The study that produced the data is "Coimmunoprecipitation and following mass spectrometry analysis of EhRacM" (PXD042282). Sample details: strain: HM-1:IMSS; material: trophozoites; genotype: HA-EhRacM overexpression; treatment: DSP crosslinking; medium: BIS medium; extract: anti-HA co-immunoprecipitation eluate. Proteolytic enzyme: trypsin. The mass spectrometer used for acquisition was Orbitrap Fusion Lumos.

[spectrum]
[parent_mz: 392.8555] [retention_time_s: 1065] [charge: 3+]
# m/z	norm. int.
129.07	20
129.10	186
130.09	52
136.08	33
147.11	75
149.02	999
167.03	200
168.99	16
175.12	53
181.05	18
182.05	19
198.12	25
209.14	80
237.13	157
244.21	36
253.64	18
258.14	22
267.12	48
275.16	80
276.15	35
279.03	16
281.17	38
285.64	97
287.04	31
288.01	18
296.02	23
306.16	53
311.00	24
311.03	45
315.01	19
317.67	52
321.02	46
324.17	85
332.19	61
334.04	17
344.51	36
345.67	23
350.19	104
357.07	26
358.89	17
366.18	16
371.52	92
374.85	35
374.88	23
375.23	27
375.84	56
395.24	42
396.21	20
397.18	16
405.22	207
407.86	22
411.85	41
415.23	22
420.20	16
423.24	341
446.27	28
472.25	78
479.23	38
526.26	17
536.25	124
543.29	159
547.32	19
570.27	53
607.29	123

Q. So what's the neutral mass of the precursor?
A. 1175.545 Da. Working: subtract the proton mass 1.00728 from the m/z, then multiply by 3.

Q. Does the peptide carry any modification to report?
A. Yes, this peptide has oxidation on M5 and oxidation on M8.

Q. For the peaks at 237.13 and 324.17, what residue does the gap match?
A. They sit 87.04 apart, and that matches serine (S) (residue mass 87.03).

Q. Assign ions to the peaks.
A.
mz,ion
147.11,y1+
332.19,y3+
479.23,y4+
536.25,y5+
607.29,y6+
237.13,b2+
324.17,b3+
423.24,b4+
570.27,b5+
285.64,b5++
129.10,y1-H2O+
130.09,y1-NH3+
258.14,y2-NH3+
415.23,y4-CH4SO+
472.25,y5-CH4SO+
543.29,y6-CH4SO+
306.16,b3-H2O+
405.22,b4-H2O+
209.14,a2+
395.24,a4+
371.52,precursor-CH4SO+++

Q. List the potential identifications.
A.
#1 HVSVM(+15.99)AGM(+15.99)GQK (confidence 99%)

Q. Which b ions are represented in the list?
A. b2, b3, b4 and b5.

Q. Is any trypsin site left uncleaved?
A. It has none.